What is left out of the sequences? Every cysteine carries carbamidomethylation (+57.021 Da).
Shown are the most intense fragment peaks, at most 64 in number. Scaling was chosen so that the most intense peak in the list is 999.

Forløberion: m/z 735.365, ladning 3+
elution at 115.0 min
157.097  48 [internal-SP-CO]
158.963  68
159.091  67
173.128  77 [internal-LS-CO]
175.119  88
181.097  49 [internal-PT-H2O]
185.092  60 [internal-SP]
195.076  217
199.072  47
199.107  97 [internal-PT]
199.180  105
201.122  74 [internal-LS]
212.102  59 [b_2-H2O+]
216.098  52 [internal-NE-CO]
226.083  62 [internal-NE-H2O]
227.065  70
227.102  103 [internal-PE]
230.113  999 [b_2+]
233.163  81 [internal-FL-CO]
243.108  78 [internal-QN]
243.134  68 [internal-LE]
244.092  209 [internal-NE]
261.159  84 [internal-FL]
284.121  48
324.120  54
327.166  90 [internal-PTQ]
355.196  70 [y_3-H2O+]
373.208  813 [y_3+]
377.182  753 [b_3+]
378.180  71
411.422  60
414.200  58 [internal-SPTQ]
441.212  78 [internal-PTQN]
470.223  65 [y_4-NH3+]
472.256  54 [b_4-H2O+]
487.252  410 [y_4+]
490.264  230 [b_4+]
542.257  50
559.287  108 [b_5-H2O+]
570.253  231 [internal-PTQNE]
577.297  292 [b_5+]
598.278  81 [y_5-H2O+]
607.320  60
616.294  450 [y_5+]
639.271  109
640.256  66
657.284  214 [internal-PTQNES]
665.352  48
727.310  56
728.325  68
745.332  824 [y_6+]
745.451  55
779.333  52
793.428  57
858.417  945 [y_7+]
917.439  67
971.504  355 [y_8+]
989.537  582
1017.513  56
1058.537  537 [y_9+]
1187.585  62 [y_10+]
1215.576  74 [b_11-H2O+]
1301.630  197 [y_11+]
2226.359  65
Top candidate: TQFLSPTQNESLLEENPEK [0.99]
Modifications: none
Calculated mass: 2203.0645 Da
Bond coverage: 13 of 18
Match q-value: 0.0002
From protein: AP-3 complex subunit beta-2 (Ap3b2, Q9JME5)
Protein positions: 249-267
Measured neutral mass: 2203.073 Da

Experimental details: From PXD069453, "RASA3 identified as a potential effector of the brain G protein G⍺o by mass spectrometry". The sample is from Mus musculus. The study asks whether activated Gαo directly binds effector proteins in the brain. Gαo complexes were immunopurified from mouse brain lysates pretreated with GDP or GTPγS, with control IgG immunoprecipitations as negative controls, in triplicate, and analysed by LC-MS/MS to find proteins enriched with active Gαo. Experimental condition: material: whole brain lysate immunoprecipitate; treatment: control IgG IP; extract: gel plug in-gel tryptic digest. Proteins were subjected to digestion with trypsin. Instrument and fragmentation method: Q Exactive Plus, HCD.